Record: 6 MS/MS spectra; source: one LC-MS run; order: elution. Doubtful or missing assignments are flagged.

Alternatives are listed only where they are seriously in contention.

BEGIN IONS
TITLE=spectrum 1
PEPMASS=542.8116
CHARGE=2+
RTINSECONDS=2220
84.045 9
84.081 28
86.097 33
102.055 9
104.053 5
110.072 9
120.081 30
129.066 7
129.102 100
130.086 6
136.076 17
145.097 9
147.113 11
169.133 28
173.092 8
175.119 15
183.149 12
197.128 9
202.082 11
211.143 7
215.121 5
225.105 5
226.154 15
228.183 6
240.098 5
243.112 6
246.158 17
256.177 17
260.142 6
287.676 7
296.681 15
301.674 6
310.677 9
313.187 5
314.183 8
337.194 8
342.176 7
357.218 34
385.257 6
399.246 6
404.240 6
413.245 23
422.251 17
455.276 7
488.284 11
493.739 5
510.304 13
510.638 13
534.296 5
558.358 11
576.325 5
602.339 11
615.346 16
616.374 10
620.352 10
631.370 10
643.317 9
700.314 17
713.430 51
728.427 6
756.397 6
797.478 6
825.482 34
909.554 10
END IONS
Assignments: 175.119 is y1 | 385.257 is y3 | 615.346 is y5 | 728.427 is y6 | 825.482 is y7 | 413.245 is y7++ | 260.142 is b2 | 404.240 is y7-H2O++ | 342.176 is b6-NH3++ | 534.296 is precursor-NH3++ | 84.045 is immonium E-H2O | 84.081 is immonium K-NH3 | 86.097 is immonium L/I | 102.055 is immonium E | 104.053 is immonium M
Possible peptides:
* KMPLTEPLR | 99%

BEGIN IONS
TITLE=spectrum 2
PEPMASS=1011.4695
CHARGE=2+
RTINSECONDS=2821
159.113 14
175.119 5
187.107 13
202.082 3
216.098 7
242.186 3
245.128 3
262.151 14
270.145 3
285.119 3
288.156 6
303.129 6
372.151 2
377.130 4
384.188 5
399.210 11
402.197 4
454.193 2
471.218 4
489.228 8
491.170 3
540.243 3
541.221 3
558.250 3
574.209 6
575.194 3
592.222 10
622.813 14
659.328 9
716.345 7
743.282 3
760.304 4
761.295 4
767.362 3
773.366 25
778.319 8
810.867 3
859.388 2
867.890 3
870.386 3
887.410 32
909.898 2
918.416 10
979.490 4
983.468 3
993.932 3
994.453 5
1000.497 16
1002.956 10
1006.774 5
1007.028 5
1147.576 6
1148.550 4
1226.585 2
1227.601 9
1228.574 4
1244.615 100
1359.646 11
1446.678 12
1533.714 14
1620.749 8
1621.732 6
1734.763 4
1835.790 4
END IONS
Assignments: 175.119 is y1 | 262.151 is y2 | 399.210 is y3 | 659.328 is y5 | 716.345 is y6 | 773.366 is y7 | 887.410 is y8 | 1000.497 is y9 | 1147.576 is y10 | 1244.615 is y11 | 622.813 is y11++ | 1359.646 is y12 | 1446.678 is y13 | 1533.714 is y14 | 767.362 is y14++ | 1620.749 is y15 | 810.867 is y15++ | 1734.763 is y16 | 867.890 is y16++ | 918.416 is y17++ | 187.107 is b2 | 288.156 is b3 | 402.197 is b4 | 489.228 is b5 | 778.319 is b8 | 245.128 is y2-NH3 | 870.386 is y8-NH3 | 983.468 is y9-NH3 | 1226.585 is y11-H2O | 1227.601 is y11-NH3 | 859.388 is y16-NH3++ | 909.898 is y17-NH3++ | 270.145 is b3-H2O | 384.188 is b4-H2O | 471.218 is b5-H2O | 558.250 is b6-H2O | 760.304 is b8-H2O | 761.295 is b8-NH3 | 159.113 is a2 | 1002.956 is precursor-NH3++ | 202.082 is internal NS | 216.098 is internal TN | 285.119 is internal TNS-H2O | 303.129 is internal TNS | 377.130 is internal SSSD
Possible peptides:
* SVTNSSSDPFLNGGPYHSR | 99%

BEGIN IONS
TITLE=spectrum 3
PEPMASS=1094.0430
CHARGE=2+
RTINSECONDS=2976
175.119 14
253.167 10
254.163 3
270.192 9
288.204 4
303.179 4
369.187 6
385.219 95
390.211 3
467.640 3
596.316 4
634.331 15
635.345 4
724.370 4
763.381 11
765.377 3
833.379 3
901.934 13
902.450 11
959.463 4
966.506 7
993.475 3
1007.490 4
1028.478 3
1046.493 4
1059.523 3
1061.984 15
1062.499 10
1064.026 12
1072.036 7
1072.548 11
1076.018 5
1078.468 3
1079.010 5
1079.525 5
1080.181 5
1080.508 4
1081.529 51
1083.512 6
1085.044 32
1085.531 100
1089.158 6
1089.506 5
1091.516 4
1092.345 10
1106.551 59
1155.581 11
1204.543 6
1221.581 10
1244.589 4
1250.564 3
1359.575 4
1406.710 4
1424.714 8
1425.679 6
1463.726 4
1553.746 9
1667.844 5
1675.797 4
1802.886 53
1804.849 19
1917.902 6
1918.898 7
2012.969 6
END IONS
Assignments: 175.119 is y1 | 303.179 is y3 | 390.211 is y4 | 634.331 is y6 | 763.381 is y7 | 993.475 is y9 | 1106.551 is y10 | 1221.581 is y11 | 1406.710 is y13 | 1463.726 is y14 | 1802.886 is y17 | 901.934 is y17++ | 1917.902 is y18 | 959.463 is y18++ | 270.192 is b2 | 385.219 is b3 | 596.316 is b5 | 724.370 is b6 | 966.506 is b9 | 1081.529 is b10 | 1424.714 is b13 | 1553.746 is b14 | 2012.969 is b19 | 1089.506 is y10-NH3 | 1204.543 is y11-NH3 | 1028.478 is y19-H2O++ | 253.167 is b2-NH3 | 1085.044 is precursor-H2O++ | 1085.531 is precursor-NH3++ | 369.187 is internal RDP | 1918.898 is y18 iso1
Possible peptides:
* IRDPNQGGKDITEEIMSGAR | 99%

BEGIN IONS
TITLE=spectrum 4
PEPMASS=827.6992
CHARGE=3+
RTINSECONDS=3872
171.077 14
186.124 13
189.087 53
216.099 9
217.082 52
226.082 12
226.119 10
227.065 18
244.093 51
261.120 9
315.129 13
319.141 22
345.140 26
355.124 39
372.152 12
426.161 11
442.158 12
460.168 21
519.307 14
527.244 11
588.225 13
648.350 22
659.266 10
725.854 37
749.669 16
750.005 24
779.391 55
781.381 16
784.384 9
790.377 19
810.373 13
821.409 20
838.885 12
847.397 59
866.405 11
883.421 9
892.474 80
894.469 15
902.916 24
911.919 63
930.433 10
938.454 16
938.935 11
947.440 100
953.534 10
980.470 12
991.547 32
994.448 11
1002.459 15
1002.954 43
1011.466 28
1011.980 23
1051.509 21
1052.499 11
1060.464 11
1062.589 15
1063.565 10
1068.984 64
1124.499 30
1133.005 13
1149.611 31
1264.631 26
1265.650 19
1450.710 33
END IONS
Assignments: 519.307 is y4 | 648.350 is y5 | 779.391 is y6 | 892.474 is y7 | 991.547 is y8 | 1062.589 is y9 | 1149.611 is y10 | 1264.631 is y11 | 1450.710 is y13 | 725.854 is y13++ | 790.377 is y14++ | 847.397 is y15++ | 911.919 is y16++ | 947.440 is y17++ | 1011.466 is y18++ | 1068.984 is y19++ | 1133.005 is y20++ | 217.082 is b2 | 345.140 is b3 | 460.168 is b4 | 588.225 is b5 | 659.266 is b6 | 838.885 is y15-NH3++ | 902.916 is y16-H2O++ | 1002.459 is y18-H2O++ | 1002.954 is y18-NH3++ | 1060.464 is y19-NH3++ | 1124.499 is y20-NH3++ | 442.158 is b4-H2O | 189.087 is a2 | 216.099 is internal QD-CO | 244.093 is internal QD | 315.129 is internal DQA | 372.152 is internal QDQ
Possible peptides:
* SEQDQAENEGEDSAVLMERLCK | 99%

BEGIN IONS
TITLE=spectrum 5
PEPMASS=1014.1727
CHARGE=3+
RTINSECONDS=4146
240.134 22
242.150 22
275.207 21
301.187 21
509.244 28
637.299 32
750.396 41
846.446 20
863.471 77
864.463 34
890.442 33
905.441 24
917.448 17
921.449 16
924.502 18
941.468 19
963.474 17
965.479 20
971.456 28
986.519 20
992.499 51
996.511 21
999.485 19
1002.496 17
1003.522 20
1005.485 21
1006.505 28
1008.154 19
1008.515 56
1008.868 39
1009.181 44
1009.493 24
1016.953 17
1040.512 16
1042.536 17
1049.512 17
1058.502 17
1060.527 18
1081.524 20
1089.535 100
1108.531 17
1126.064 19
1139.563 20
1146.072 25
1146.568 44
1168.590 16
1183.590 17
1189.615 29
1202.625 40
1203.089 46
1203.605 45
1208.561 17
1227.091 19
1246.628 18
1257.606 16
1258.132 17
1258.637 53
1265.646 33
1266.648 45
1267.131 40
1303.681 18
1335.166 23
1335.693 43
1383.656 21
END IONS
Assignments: 275.207 is y2 | 921.449 is y7 | 1089.535 is y17++ | 1146.072 is y18++ | 1202.625 is y19++ | 1266.648 is y20++ | 1335.166 is y21++ | 509.244 is b5 | 637.299 is b6 | 750.396 is b7 | 863.471 is b8 | 846.446 is b15++ | 1383.656 is b23++ | 1258.132 is y20-NH3++ | 1303.681 is b12-H2O | 1008.154 is precursor-H2O+++ | 1008.515 is precursor-NH3+++ | 1146.568 is y18++ iso1
Possible peptides:
* GQSVHQLLPPTYRDVWLEWSDEEKK | 90%

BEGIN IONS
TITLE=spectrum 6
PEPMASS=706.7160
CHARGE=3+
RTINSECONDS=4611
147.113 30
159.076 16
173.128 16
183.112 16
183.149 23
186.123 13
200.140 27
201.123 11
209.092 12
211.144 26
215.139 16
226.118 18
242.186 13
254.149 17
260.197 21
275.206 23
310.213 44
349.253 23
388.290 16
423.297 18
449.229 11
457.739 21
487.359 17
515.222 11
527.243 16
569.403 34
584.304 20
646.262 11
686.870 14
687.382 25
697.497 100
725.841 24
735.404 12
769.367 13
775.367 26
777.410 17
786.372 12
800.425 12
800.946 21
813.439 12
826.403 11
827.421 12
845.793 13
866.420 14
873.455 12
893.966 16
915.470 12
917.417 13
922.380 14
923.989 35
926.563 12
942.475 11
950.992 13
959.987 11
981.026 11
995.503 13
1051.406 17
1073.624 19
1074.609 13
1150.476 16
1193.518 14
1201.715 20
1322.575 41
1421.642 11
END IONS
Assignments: no assignments
Possible peptides: no peptide assigned

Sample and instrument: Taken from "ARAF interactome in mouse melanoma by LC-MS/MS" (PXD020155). The biological material was derived from Mus musculus. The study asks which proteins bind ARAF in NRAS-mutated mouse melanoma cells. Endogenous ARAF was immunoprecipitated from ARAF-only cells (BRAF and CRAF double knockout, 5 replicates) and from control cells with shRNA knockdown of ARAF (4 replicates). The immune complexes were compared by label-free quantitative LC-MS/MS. The sample: strain: NRAS-mutated mouse melanoma cells; material: cultured melanoma cells; medium: HAM F-12 with 10% fetal bovine serum; extract: anti-ARAF immunoprecipitation, on-bead tryptic digest. The digesting enzyme was trypsin. Spectra were recorded on Q Exactive HF-X using HCD fragmentation.